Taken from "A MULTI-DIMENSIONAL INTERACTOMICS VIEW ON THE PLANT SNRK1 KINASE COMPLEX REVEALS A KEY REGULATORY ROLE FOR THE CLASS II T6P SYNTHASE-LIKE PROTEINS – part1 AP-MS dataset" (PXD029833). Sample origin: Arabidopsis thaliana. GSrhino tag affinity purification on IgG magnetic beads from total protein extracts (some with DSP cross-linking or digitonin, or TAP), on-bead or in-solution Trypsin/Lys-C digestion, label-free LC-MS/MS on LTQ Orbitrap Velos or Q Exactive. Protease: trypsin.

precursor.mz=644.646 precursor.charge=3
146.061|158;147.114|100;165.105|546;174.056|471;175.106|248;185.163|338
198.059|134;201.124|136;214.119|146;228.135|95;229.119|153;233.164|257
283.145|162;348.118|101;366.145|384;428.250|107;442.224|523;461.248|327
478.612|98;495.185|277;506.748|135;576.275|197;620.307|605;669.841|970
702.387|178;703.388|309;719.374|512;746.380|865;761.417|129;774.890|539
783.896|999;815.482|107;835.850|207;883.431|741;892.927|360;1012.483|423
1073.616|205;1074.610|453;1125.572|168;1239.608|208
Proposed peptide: FW[+31.9898]EVVNLEHGIDQTGR - good
Elemental formula: C85H126N24O28 | Share of listed intensity explained: 68% | Cleavages seen: 11 of 15 | Source protein: Tubulin beta-7 chain (TUBB7, P29515) | Location: 20-35 | Protein's organism: Arabidopsis thaliana
Annotation: int. EV-CO (201.124), int. VN (214.119), int. NL (228.135), int. EV (229.119), int. W[+31.9898]E (348.118), b2 (366.145), y8^2 (442.224), y4 (461.248), b3 (495.185), y9^2 (506.748), y5 (576.275), y11^2 (620.307), y12^2 (669.841), y13^2 (719.374), y7 (746.380), y14-H2O^2 (774.890), y14^2 (783.896), y8 (883.431), y15^2 (892.927), y9 (1012.483), y10 (1125.572), y11 (1239.608)